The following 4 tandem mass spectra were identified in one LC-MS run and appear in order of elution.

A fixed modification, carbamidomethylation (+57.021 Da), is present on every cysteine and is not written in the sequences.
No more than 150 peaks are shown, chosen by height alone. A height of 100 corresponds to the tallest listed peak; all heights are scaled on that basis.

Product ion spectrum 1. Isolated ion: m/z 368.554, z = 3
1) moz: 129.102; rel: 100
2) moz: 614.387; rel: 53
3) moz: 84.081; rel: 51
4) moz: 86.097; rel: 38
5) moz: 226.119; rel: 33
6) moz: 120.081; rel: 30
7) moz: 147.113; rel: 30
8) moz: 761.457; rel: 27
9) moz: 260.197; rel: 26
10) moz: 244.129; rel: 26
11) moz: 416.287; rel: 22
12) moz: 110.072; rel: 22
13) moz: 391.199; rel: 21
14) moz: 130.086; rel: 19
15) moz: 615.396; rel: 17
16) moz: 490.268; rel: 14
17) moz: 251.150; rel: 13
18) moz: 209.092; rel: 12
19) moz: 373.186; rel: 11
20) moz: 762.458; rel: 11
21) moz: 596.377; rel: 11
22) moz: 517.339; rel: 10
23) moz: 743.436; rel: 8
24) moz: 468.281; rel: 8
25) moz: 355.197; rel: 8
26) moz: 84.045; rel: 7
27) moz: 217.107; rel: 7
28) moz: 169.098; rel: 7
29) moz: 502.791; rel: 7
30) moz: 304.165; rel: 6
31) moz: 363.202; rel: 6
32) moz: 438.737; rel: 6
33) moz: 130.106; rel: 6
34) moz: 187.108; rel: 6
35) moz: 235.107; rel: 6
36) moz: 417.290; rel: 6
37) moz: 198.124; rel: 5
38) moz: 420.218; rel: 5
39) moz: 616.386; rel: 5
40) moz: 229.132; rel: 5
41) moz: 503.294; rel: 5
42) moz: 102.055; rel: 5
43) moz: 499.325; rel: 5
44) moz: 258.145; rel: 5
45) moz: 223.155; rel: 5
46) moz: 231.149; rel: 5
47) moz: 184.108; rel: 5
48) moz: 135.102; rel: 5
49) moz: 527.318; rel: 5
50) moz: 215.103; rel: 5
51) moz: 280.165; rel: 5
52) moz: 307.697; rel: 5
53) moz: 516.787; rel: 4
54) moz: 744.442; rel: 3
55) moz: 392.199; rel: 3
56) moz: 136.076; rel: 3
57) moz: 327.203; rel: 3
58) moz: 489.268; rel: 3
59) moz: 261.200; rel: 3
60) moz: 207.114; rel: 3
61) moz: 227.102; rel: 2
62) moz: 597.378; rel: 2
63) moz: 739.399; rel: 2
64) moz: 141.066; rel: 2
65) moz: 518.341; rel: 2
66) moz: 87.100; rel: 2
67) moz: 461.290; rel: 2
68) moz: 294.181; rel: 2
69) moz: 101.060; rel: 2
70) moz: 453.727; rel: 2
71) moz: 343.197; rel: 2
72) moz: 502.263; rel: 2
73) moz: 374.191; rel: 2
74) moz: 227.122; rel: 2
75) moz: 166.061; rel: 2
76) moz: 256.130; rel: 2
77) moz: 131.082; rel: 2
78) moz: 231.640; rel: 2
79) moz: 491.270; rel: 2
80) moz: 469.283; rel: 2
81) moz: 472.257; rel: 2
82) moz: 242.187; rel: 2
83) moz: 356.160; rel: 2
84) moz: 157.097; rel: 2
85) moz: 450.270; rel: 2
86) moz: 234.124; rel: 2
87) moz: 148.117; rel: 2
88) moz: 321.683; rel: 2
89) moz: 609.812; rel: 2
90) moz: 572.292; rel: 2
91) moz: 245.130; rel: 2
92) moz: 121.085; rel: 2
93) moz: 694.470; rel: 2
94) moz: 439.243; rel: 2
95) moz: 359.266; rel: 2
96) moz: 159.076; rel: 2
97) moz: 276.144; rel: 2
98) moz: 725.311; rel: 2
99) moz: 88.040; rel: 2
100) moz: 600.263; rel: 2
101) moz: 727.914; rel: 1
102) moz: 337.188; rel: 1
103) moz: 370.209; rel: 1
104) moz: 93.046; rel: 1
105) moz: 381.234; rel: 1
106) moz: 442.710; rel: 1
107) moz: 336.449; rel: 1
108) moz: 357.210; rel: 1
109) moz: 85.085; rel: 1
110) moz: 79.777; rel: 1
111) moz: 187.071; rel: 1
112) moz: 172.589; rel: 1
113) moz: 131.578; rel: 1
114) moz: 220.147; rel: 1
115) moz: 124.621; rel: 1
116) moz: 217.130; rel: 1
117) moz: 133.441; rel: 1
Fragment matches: 147.113 y1; 260.197 y2; 359.266 y3; 416.287 y4; 517.339 y5; 614.387 y6; 307.697 y6 2+; 761.457 y7; 381.234 y7 2+; 502.791 y9 2+; 215.103 b2; 343.197 b3; 490.268 b4; 129.102 y1-H2O; 130.086 y1-NH3; 242.187 y2-H2O; 499.325 y5-H2O; 596.377 y6-H2O; 472.257 b4-H2O; 187.108 a2; 256.130 int(PTG); 258.145 int(TGV); 355.197 int(PTGV); 391.199 int(DKF); 468.281 int(PTGVL); 84.081 imm(K-NH3); 86.097 imm(L/I); 88.040 imm(D); 120.081 imm(F); 85.085 imm(K-NH3) iso1; 87.100 imm(L/I) iso1; 121.085 imm(F) iso1; 130.106 y1-H2O iso1; 148.117 y1 iso1; 261.200 y2 iso1; 392.199 int(DKF) iso1; 417.290 y4 iso1; 469.283 int(PTGVL) iso1; 491.270 b4 iso1; 503.294 y9 2+ iso1; 518.341 y5 iso1; 597.378 y6-H2O iso1; 615.396 y6 iso1; 762.458 y7 iso1
Best hit: VDKFPTGVLK, probability 0.99

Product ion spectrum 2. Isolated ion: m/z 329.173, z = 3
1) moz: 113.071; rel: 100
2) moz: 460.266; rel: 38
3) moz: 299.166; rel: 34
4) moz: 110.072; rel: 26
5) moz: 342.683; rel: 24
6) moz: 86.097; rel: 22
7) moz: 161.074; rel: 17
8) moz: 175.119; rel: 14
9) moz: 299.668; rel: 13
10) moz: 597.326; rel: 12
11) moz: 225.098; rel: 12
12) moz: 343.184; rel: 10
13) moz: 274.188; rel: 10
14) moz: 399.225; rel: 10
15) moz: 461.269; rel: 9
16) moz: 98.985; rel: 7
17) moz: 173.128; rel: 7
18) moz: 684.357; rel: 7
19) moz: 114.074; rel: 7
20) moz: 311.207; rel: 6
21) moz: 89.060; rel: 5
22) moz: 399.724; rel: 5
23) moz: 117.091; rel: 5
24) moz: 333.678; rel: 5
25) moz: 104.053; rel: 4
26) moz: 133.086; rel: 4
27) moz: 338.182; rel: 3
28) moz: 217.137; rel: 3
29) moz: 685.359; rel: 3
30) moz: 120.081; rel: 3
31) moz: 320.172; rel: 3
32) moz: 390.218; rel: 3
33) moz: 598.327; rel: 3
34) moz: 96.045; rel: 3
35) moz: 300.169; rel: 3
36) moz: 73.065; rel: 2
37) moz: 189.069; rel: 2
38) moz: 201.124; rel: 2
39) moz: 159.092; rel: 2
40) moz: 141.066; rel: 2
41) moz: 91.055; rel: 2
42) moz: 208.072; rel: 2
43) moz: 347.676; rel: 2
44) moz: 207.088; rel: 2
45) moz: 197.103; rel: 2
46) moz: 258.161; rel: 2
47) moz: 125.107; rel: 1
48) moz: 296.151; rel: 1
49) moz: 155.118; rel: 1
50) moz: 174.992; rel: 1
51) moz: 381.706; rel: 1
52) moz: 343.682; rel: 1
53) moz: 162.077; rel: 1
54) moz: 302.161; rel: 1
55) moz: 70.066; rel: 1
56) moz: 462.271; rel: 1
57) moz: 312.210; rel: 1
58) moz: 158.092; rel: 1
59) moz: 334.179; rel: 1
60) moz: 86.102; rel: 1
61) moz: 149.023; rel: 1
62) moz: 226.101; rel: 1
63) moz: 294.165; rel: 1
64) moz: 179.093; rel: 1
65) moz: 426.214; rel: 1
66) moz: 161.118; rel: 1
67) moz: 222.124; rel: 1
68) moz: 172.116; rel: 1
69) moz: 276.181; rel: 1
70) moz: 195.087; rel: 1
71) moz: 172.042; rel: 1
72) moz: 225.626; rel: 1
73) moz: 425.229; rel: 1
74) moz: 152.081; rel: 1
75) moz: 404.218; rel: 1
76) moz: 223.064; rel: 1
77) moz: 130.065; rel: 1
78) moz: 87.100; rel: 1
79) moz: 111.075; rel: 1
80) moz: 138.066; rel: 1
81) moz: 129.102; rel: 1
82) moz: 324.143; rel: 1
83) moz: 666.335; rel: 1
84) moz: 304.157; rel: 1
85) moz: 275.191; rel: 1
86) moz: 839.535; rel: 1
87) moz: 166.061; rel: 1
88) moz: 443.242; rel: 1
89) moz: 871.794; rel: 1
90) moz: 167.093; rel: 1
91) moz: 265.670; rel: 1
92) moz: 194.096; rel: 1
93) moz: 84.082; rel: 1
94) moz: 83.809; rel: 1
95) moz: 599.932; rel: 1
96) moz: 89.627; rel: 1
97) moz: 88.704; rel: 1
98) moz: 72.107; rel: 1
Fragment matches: 175.119 y1; 274.188 y2; 460.266 y3; 597.326 y4; 299.166 y4 2+; 684.357 y5; 342.683 y5 2+; 399.225 y6 2+; 189.069 b2; 158.092 y1-NH3; 443.242 y3-NH3; 222.124 y3-NH3 2+; 333.678 y5-H2O 2+; 390.218 y6-H2O 2+; 161.074 a2; 173.128 int(LS-CO); 197.103 int(SH-CO); 201.124 int(LS); 207.088 int(SH-H2O); 225.098 int(SH); 296.151 int(HW-CO); 320.172 int(LSH-H2O); 324.143 int(HW); 338.182 int(LSH); 86.097 imm(L/I); 104.053 imm(M); 110.072 imm(H); 159.092 imm(W); 87.100 imm(L/I) iso1; 111.075 imm(H) iso1; 162.077 a2 iso1; 226.101 int(SH) iso1; 275.191 y2 iso1; 299.668 y4 2+ iso1; 300.169 y4 2+ iso2; 334.179 y5-H2O 2+ iso1; 343.184 y5 2+ iso1; 399.724 y6 2+ iso1; 461.269 y3 iso1; 462.271 y3 iso2; 598.327 y4 iso1; 685.359 y5 iso1
Best hit: GMLSHWVR, probability 0.99

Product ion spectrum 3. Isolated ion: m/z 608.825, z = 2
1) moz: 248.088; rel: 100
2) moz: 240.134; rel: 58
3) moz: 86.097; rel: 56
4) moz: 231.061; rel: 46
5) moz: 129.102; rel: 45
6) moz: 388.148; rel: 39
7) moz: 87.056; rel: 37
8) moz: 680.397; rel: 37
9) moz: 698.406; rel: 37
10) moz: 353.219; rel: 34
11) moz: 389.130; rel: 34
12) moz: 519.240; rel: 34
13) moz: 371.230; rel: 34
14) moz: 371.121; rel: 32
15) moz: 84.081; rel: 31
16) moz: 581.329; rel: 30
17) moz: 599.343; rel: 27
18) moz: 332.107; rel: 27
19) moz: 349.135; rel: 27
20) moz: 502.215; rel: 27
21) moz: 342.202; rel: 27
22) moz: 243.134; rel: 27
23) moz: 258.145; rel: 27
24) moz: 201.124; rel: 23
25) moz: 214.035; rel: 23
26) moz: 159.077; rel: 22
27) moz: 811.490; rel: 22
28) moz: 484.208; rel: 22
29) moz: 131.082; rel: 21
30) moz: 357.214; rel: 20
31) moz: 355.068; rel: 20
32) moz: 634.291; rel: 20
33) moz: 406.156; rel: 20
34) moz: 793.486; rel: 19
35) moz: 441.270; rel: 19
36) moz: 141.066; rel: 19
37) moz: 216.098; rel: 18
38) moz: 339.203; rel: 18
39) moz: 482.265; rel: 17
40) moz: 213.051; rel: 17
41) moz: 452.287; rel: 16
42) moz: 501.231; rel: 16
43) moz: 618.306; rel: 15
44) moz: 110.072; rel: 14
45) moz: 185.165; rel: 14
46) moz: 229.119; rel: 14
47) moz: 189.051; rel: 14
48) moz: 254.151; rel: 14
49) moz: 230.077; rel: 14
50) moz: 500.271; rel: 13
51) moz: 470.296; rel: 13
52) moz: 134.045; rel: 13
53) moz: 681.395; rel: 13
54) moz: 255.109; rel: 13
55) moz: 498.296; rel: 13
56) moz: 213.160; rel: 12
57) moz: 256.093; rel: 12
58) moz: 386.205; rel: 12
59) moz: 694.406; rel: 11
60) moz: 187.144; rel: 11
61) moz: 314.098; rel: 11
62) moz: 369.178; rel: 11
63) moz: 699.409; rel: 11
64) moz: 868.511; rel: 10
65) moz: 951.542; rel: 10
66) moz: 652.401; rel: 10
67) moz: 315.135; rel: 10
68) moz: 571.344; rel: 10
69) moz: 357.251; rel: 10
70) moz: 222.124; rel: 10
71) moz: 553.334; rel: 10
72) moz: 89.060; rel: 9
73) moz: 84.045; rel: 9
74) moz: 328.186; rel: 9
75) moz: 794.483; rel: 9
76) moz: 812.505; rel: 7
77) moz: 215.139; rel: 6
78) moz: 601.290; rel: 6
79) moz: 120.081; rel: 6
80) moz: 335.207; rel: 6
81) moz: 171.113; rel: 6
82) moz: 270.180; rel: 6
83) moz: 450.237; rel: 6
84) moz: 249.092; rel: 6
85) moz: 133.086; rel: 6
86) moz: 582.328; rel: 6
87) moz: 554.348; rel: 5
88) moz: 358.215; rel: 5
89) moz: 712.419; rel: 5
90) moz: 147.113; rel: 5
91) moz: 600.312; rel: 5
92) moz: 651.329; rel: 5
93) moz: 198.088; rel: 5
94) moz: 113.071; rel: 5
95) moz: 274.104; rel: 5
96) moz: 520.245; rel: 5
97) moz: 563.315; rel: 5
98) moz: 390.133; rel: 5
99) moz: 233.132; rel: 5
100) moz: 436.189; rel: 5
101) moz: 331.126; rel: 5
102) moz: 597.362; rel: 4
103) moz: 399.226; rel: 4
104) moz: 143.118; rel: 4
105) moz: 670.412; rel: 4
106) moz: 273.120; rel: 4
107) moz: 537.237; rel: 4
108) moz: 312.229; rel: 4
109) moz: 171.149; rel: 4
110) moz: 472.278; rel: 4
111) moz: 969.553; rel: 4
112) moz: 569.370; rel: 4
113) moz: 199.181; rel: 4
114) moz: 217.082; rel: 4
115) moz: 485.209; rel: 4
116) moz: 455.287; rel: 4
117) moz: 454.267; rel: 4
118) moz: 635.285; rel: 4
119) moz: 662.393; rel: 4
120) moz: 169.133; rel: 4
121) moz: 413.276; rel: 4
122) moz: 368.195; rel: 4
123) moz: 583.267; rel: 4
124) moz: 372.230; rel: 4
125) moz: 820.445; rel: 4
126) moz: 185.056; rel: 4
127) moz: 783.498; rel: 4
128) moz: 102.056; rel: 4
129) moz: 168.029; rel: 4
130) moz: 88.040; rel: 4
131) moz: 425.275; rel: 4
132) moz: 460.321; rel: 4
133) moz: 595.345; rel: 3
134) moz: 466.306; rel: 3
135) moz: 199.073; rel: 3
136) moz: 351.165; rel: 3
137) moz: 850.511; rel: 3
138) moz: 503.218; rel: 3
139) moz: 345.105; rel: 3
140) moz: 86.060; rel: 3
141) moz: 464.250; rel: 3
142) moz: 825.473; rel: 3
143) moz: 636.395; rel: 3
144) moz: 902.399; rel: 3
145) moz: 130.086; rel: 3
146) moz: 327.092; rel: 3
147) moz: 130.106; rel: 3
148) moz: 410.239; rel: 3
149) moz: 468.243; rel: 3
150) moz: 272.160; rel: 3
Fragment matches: 134.045 y1; 248.088 y2; 349.135 y3; 406.156 y4; 519.240 y5; 618.306 y6; 258.145 b2; 371.230 b3; 500.271 b4; 599.343 b5; 698.406 b6; 811.490 b7; 868.511 b8; 969.553 b9; 230.077 y2-H2O; 231.061 y2-NH3; 331.126 y3-H2O; 332.107 y3-NH3; 388.148 y4-H2O; 389.130 y4-NH3; 501.231 y5-H2O; 502.215 y5-NH3; 240.134 b2-H2O; 353.219 b3-H2O; 482.265 b4-H2O; 581.329 b5-H2O; 680.397 b6-H2O; 793.486 b7-H2O; 850.511 b8-H2O; 951.542 b9-H2O; 102.056 a1; 472.278 a4; 571.344 a5; 670.412 a6; 783.498 a7; 600.312 p-NH3 2+; 131.082 int(GT-CO); 141.066 int(GT-H2O); 143.118 int(LG-CO); 159.077 int(GT); 171.113 int(LG); 185.165 int(VL-CO); 198.088 int(TN-H2O); 201.124 int(EV-CO); 213.160 int(VL); 215.139 int(LE-CO); 216.098 int(TN); 229.119 int(EV); 243.134 int(LE); 254.151 int(LGT-H2O); 255.109 int(GTN-H2O); 270.180 int(VLG); 272.160 int(LGT); 273.120 int(GTN); 312.229 int(VVL); 328.186 int(EVV); 342.202 int(LEV); 386.205 int(LGTN); 441.270 int(LEVV); 470.296 int(KLEV); 84.045 imm(E-H2O); 84.081 imm(K-NH3); 86.097 imm(L/I); 87.056 imm(N); 88.040 imm(D); 249.092 y2 iso1; 372.230 b3 iso1; 390.133 y4-NH3 iso1; 503.218 y5-NH3 iso1; 520.245 y5 iso1; 582.328 b5-H2O iso1; 681.395 b6-H2O iso1; 699.409 b6 iso1; 794.483 b7-H2O iso1
Best hit: EKLEVVLGTND, probability 0.99

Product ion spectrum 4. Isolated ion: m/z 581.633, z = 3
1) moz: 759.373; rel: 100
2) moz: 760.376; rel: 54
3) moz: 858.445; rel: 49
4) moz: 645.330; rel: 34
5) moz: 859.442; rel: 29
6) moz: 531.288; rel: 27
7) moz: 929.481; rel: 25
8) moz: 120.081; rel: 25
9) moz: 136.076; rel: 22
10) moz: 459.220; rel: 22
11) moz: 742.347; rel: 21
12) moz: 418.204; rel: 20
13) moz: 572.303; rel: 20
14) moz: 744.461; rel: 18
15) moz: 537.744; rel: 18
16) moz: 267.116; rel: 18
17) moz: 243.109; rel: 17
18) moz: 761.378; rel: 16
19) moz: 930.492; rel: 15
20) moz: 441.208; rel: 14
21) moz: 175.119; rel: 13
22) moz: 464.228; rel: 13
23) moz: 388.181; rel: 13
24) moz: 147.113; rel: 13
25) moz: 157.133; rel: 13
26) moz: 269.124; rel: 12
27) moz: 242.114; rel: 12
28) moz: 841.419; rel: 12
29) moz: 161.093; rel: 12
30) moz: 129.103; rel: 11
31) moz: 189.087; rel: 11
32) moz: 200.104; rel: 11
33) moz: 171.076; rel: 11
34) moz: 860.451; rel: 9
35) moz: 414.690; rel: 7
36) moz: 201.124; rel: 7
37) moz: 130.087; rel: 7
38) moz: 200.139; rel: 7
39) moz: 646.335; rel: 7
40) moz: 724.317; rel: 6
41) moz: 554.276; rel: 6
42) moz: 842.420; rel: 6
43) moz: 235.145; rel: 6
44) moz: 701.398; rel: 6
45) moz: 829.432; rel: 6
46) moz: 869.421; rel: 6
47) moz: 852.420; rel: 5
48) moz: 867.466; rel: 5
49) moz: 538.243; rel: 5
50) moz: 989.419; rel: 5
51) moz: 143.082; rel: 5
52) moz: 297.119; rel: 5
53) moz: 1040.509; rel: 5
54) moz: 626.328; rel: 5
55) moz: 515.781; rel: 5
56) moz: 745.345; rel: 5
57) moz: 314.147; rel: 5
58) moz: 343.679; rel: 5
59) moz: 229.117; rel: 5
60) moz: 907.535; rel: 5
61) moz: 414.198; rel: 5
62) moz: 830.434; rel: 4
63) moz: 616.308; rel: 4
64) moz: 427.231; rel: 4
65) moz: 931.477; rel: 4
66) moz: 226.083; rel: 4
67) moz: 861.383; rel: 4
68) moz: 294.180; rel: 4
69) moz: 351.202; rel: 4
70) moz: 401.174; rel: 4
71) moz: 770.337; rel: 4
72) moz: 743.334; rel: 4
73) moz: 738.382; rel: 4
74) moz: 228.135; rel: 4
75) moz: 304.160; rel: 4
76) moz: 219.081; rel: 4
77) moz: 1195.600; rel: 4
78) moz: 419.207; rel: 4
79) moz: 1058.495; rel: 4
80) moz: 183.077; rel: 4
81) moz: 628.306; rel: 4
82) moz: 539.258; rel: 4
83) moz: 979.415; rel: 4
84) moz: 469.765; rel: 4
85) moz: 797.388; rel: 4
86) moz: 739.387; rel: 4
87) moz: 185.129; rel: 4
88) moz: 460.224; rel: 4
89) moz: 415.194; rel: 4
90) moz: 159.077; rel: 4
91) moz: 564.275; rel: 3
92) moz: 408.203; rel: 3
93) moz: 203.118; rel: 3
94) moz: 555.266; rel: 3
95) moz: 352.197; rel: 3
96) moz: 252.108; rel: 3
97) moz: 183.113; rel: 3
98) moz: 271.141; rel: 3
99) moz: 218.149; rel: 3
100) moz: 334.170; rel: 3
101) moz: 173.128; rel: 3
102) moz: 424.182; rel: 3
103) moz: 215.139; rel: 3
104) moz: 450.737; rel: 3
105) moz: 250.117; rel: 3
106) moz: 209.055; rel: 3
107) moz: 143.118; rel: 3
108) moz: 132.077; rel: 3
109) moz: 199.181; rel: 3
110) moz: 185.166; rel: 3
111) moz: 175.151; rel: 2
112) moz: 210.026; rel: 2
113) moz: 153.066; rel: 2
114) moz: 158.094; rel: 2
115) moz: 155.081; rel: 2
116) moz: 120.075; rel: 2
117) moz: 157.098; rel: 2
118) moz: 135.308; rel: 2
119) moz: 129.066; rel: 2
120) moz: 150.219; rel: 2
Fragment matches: 175.119 y1; 304.160 y2; 418.204 y3; 531.288 y4; 645.330 y5; 759.373 y6; 858.445 y7; 929.481 y8; 189.087 b2; 388.181 b4; 459.220 b5; 572.303 b6; 158.094 y1-NH3; 401.174 y3-NH3; 628.306 y5-NH3; 742.347 y6-NH3; 841.419 y7-NH3; 1040.509 y9-NH3; 171.076 b2-H2O; 242.114 b3-H2O; 441.208 b5-H2O; 161.093 a2; 157.133 int(AI-CO); 159.077 int(SA); 185.129 int(AI); 200.104 int(AQ); 200.139 int(IN-CO); 228.135 int(IN); 243.109 int(NQ); 271.141 int(AQA); 314.147 int(NQA); 427.231 int(QAIN); 419.207 y3 iso1; 460.224 b5 iso1; 646.335 y5 iso1; 760.376 y6 iso1; 761.378 y6 iso2; 842.420 y7-NH3 iso1; 859.442 y7 iso1; 860.451 y7 iso2; 930.492 y8 iso1
Best hit: TSAQAINQAVNNLNER, probability 0.99

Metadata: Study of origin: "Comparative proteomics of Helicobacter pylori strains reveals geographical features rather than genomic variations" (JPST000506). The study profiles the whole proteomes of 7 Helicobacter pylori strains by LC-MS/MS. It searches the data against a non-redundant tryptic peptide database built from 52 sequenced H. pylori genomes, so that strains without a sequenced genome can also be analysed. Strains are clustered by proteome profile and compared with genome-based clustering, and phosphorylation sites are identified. Conditions of this sample: organism: Helicobacter pylori. The digestion used trypsin.